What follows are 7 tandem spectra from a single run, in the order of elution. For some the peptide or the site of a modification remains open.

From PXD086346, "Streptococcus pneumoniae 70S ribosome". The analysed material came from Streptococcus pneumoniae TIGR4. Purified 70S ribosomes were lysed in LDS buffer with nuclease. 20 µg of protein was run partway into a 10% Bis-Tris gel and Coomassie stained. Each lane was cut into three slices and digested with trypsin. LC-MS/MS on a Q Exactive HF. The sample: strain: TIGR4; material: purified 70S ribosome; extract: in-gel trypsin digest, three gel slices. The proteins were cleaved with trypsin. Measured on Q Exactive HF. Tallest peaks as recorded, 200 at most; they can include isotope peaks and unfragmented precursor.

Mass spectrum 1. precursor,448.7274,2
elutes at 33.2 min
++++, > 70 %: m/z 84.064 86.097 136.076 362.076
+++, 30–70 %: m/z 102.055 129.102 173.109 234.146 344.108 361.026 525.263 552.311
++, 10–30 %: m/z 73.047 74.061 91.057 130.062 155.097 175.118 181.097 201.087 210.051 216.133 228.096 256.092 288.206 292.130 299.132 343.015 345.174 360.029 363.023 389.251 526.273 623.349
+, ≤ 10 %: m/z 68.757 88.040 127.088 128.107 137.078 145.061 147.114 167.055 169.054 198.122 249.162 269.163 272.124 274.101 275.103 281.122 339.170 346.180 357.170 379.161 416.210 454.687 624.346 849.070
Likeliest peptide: DGTAYTIR
Confidence in the match: very strong, 99%
Next best: none close
Ions assigned: immonium L/I 86.097, immonium Y 136.076, y4+ 552.311, y3+ 389.251, y1+ 175.118, y5+ 623.349, immonium T 74.061, y2+ 288.206, b3-H2O+ 256.092, b3+ 274.101, a1+ 88.040, immonium Y iso1 137.078, a2+ 145.061

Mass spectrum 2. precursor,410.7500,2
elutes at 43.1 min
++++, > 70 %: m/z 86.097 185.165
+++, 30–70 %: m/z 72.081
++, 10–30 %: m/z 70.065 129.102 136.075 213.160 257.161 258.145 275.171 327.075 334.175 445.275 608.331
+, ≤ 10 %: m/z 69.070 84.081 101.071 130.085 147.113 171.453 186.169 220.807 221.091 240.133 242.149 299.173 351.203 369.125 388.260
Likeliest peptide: VIYGLQK
Confidence in the match: very strong, 99%
Next best: none close
Ions assigned: immonium L/I 86.097, a2+ 185.165, immonium V 72.081, y2-NH3+ 258.145, b2+ 213.160, y2+ 275.171, y5+ 608.331, y1-H2O+ 129.102, immonium Y 136.075, internal IYG 334.175, y2-H2O+ 257.161, y4+ 445.275, internal YG 221.091, y1+ 147.113, a2+ iso1 186.169, immonium Q 101.071, immonium K-NH3 84.081, internal LQ 242.149, y1-NH3+ 130.085, internal GLQ 299.173, y3+ 388.260

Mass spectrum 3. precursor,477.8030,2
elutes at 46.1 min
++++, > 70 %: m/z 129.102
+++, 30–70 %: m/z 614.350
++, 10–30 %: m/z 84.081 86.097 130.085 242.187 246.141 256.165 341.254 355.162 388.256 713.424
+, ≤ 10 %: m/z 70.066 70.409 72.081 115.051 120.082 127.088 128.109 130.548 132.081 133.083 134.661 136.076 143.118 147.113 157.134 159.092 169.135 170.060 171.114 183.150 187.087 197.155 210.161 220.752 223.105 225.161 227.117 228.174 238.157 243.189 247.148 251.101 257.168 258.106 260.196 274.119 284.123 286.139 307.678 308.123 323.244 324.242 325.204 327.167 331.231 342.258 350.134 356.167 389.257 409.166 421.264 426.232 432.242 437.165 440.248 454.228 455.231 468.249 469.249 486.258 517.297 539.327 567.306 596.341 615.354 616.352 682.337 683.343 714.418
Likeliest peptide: LKVPEGALK
Confidence in the match: very strong, 99%
Next best: none close
Ions assigned: y1-H2O+ 129.102, y6+ 614.350, b2+ 242.187, b3+ 341.254, y1-NH3+ 130.085, immonium L/I 86.097, internal PEGA 355.162, immonium K-NH3 84.081, y7+ 713.424, y4+ 388.256, y6+ iso1 615.354, internal PEGAL 468.249, y1+ 147.113, immonium V 72.081, internal PEG 284.123, immonium P 70.066, b3-H2O+ 323.244, b3+ iso1 342.258, b2+ iso1 243.189, b2-NH3+ 225.161, y2+ 260.196, y5+ 517.297, internal PEGA iso1 356.167, y4+ iso1 389.257, y6-H2O+ 596.341, y6++ 307.678, internal PEGAL iso1 469.249, y3+ 331.231, y8++ 421.264, y6+ iso2 616.352, internal EGA 258.106

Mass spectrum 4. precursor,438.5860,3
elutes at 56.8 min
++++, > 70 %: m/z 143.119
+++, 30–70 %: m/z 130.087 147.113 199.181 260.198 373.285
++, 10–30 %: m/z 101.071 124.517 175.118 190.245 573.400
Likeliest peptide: GIQEGAANSILIK
Confidence in the match: strong, 90%
Next best: none close
Ions assigned: a2+ 143.119, y1+ 147.113, y2+ 260.198, y1-NH3+ 130.087, y3+ 373.285, immonium Q 101.071, y5+ 573.400

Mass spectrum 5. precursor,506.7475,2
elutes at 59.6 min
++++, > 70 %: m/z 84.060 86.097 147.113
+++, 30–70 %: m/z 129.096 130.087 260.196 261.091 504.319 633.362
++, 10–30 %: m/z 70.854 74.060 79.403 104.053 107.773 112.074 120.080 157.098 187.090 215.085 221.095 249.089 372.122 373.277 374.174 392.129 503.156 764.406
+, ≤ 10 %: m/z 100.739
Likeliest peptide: M[Oxidation]TMEMLLK
Confidence in the match: very strong, 99%
Next best: none close
Ions assigned: y1+ 147.113, immonium L/I 86.097, y2+ 260.196, y1-NH3+ 130.087, y4+ 504.319, y5+ 633.362, internal ME 261.091, b2+ 249.089, immonium M 104.053, immonium T 74.060, y3+ 373.277, internal MEM 392.129, internal EML 374.174, a2+ 221.095, y6+ 764.406

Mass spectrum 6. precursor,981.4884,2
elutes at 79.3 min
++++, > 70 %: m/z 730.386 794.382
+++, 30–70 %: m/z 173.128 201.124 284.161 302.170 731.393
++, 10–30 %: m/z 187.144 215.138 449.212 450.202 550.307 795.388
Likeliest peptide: SITIGFDSTFVPM[Oxidation]GFAQK
Confidence in the match: weak, 60%
Next best: none close
Ions assigned: y7-CH4SO+ 730.386, y7+ 794.382, b3-H2O+ 284.161, a2+ 173.128, b2+ 201.124, b3+ 302.170, y7-CH4SO+ iso1 731.393, internal IT-CO 187.144, y5+ 550.307, internal IT 215.138, y7+ iso1 795.388

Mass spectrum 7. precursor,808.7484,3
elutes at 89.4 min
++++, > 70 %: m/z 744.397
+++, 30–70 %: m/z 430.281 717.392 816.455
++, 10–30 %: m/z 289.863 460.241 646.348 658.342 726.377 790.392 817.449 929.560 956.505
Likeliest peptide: IMNQVQNLDFEYIVATDLAAR
Confidence in the match: weak, 60%
Next best: none close
Ions assigned: y8+ 816.455, y7+ 717.392, y4+ 430.281, y6+ 646.348, y14-NH3++ 790.392